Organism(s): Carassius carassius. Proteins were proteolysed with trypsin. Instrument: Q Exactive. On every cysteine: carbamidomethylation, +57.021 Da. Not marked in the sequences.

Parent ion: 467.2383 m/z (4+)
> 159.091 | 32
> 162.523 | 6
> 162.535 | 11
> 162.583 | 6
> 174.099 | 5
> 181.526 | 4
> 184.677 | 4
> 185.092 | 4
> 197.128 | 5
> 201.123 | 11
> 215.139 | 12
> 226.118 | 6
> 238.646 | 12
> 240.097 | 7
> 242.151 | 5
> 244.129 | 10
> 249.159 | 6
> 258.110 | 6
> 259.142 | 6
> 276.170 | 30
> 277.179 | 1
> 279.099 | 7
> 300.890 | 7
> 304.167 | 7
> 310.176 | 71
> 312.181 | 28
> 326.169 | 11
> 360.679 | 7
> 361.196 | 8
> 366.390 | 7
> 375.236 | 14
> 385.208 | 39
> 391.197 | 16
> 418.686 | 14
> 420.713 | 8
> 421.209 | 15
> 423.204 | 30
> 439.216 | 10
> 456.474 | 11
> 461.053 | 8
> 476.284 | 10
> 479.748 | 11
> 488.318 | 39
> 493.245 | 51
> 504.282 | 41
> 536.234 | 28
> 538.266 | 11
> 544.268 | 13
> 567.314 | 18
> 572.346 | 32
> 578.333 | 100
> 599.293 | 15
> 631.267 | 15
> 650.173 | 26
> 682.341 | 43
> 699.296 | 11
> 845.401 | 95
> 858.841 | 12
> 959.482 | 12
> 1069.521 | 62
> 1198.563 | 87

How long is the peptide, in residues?
Length: 14 residues.

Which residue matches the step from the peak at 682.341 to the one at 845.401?
The separation is 163.060, consistent with tyrosine (Y) at residue mass 163.063.

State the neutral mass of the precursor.
That works out to 1864.924 Da: (m/z − 1.00728) × 4.

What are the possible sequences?
FKDIFQEIYDKEYK
Match confidence: confident

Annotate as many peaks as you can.
- 310.18: y2
- 439.22: y3
- 567.31: y4
- 682.34: y5
- 845.40: y6
- 423.20: y6^2
- 479.75: y7^2
- 544.27: y8^2
- 276.17: b2
- 391.20: b3
- 504.28: b4
- 421.21: y3-H2O
- 1069.52: y8-H2O
- 1198.56: y9-NH3
- 599.29: y9-H2O^2
- 259.14: b2-NH3
- 244.13: b4-NH3^2
- 476.28: a4
- 240.10: internal-QE-H2O
- 258.11: internal-QE
- 279.10: internal-YD
- 536.23: internal-YDKE

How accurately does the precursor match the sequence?
Referenced to the computed m/z of 467.2385, the error is -0.3 ppm.

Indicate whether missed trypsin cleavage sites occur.
2 found, after K2 and K11.

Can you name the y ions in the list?
y2, y3, y4, y5, y6, y7 and y8.